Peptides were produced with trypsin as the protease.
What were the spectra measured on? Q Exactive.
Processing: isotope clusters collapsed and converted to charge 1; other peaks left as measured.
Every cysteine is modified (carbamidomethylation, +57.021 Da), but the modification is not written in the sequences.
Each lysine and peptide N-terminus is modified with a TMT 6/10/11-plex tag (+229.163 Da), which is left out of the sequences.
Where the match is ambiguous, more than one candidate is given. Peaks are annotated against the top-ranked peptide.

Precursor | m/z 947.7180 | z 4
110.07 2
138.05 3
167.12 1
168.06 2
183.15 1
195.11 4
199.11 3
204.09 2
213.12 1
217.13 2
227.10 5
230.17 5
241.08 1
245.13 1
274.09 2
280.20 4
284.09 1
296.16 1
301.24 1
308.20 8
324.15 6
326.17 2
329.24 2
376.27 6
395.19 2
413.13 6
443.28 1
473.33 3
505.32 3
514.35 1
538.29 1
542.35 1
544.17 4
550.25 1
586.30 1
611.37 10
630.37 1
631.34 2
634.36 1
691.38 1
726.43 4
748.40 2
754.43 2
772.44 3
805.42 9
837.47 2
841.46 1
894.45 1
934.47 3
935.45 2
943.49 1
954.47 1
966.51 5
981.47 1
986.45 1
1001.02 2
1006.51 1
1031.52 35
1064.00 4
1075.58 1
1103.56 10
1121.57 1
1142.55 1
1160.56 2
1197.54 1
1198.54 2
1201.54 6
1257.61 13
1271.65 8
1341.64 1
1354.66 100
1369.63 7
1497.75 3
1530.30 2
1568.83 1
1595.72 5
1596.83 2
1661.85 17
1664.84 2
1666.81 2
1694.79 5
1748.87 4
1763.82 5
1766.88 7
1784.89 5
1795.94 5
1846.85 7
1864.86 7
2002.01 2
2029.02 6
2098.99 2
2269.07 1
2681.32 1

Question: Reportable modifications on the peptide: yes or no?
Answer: Yes, it bears phosphorylation on S5.

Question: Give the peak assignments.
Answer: {"y1+ +K": 376.27, "y2+ +E": 505.32, "y3+ +E": 634.36, "y4+ +G": 691.38, "y5+ +G": 748.40, "y6+ +G": 805.42, "y7+ +E": 934.47, "y8+ +P": 1031.52, "y9+ +E": 1160.56, "y10+ +P": 1257.61, "y11+ +P": 1354.66, "y14+ +PPL": 1661.85, "b1+ +V": 329.24, "b3+ +GG": 443.28, "b4+ +V": 542.35, "b7+ +S[Phospho]PE": 935.45, "b9+ +EH": 1201.54, "b11+ +PA": 1369.63, "b13+ +PE": 1595.72, "b14+ +V": 1694.79, "b18++": 1064.00, "y9-H2O+": 1142.55, "b5-H3PO4+": 611.37, "b7-H3PO4+": 837.47, "b8-H3PO4+": 966.51, "b9-H3PO4+": 1103.56, "b11-H3PO4+": 1271.65, "b13-H3PO4+": 1497.75, "b15-H2O+": 1763.82, "b16-H3PO4+": 1784.89, "b16-H2O+": 1864.86, "b18-H3PO4+": 2029.02, "a1+": 301.24, "a4+": 514.35, "a11+": 1341.64, "PP-CO internal": 167.12, "PP internal": 195.11, "TP internal": 199.11, "PF-CO internal": 217.13, "PE internal": 227.10, "PF internal": 245.13, "PPL internal": 308.20, "PPE internal": 324.15, "PEV internal": 326.17, "PAPE internal": 395.19, "PPEPE internal": 550.25, "PPLPPE internal": 631.34, "imm(H)": 110.07, "intact tag": 230.17}

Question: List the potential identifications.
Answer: VGGVS[Phospho]PEEHPAPEVSTPFPPLPPEPEGGGEEK
Assignment confidence: 0.99

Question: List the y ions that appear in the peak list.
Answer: y1, y2, y3, y4, y5, y6, y7, y8, y9, y10, y11 and y14.

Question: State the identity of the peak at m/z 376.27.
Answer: m/z 376.27 is due to y1+, that is, the last residue (K), charge 1+.